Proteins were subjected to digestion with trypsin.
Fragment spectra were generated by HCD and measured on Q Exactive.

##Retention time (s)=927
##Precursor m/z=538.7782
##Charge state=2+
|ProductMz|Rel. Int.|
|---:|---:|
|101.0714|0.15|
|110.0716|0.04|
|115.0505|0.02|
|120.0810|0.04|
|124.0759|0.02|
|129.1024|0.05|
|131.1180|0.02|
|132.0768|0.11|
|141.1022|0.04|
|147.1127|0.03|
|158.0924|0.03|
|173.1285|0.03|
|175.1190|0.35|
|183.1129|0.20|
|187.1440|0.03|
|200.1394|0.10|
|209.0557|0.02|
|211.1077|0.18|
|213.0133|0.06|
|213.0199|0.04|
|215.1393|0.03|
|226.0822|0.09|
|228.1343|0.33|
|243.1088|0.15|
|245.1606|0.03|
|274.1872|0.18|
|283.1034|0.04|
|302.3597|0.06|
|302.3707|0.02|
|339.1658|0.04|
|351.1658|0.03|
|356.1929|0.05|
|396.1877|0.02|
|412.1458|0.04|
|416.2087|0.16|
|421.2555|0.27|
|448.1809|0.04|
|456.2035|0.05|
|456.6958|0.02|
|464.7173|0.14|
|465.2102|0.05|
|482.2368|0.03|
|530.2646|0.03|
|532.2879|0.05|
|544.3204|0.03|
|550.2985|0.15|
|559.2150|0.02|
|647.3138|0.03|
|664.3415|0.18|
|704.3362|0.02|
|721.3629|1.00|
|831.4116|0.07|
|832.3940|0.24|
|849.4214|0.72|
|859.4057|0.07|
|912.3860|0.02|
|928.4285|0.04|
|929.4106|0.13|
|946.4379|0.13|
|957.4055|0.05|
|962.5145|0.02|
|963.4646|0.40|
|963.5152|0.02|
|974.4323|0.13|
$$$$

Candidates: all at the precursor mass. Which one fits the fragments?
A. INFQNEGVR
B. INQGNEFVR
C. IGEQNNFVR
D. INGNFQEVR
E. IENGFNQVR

B fits best.

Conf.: near certain, 99%
Fragment assignments: y1 175.1190 | y2 274.1872 | y3 421.2555 | y4 550.2985 | y5 664.3415 | y6 721.3629 | y7 849.4214 | y8 963.4646 | y8^2 482.2368 | b2 228.1343 | b3 356.1929 | y1-17 158.0924 | y4-18 532.2879 | y5-17 647.3138 | y6-17 704.3362 | y7-18 831.4116 | y7-17 832.3940 | y7-18^2 416.2087 | y8-17 946.4379 | b2-17 211.1077 | b3-17 339.1658 | b4-17 396.1877 | a2 200.1394 | precursor-17^2 530.2646 | int(NQ) 243.1088 | int(GNEF) 448.1809 | imm Q 101.0714 | imm F 120.0810